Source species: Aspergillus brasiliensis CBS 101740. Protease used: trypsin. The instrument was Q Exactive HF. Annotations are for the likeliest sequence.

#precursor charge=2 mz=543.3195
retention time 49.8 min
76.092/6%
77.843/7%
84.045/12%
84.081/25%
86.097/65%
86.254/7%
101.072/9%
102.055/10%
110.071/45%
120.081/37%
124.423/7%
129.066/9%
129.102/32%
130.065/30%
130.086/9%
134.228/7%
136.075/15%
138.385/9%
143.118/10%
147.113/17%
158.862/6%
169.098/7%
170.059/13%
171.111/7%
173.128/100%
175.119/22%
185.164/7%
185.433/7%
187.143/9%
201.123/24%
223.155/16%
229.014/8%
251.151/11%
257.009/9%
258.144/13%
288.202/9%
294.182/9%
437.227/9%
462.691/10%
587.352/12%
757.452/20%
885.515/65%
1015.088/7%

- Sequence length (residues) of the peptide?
  It contains 11 residues.

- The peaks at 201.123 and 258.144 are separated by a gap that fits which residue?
  Gap 57.021: glycine (G), residue mass 57.021.

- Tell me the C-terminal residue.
  Arginine (R).

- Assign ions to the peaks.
  175.119,y1 +R
288.202,y2 +L
587.352,y5 +GIE
294.182,y5 2+
757.452,y7 +GI
885.515,y9 +GA
201.123,b2 +TV
258.144,b3 +G
173.128,a2
101.072,internal GA-CO
129.066,internal GA
143.118,internal GI-CO
171.111,internal GI
84.045,immonium E-H2O
86.097,immonium L/I
102.055,immonium E

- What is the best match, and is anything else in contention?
  #1 TVGAGIGIELR [99%]

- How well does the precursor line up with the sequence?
  m/z calculated: 543.3193. Resulting error: +0.4 ppm.

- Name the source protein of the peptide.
  FACT complex subunit (ASPBRDRAFT_195684, A0A1L9UN96), residues 354 to 364.

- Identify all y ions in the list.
  y1, y2, y5, y7 and y9.